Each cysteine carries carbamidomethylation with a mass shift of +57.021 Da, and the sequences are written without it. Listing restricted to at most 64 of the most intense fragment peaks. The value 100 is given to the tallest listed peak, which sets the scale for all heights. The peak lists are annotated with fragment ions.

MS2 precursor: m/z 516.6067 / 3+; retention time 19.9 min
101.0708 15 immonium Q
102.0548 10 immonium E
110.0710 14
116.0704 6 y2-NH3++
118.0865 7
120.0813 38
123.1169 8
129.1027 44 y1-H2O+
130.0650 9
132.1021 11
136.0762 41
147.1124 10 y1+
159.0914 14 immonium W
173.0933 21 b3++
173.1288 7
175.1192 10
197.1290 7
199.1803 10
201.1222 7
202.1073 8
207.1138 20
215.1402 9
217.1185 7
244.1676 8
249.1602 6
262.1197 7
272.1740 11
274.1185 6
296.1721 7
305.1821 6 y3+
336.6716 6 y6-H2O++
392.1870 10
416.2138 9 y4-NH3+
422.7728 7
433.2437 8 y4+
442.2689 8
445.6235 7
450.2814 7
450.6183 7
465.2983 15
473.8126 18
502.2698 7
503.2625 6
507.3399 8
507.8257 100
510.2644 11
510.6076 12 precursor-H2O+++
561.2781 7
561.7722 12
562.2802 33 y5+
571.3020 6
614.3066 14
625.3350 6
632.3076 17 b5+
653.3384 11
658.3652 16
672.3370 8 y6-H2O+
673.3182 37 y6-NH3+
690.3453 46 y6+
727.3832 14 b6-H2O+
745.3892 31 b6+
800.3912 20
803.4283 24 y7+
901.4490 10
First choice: DTKWTLLQEQGTK
Match probability: 0.99
Modified residues: none | Theoretical neutral mass: 1546.7991 Da | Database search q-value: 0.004

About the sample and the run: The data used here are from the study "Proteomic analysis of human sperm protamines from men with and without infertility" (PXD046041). Species: Homo sapiens. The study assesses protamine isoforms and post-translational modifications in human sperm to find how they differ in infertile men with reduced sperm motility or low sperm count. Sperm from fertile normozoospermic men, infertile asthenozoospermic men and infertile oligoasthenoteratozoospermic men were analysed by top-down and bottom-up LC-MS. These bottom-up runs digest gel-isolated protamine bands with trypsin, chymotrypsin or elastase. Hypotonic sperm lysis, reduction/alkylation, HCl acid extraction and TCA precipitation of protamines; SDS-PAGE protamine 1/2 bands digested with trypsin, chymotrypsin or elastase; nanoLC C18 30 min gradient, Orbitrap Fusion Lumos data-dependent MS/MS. The sample: material: sperm; extract: acid-extracted protamines, gel bands of protamine 1 and 2. The proteins had been digested by trypsin. Analysis was carried out on Orbitrap Fusion Lumos.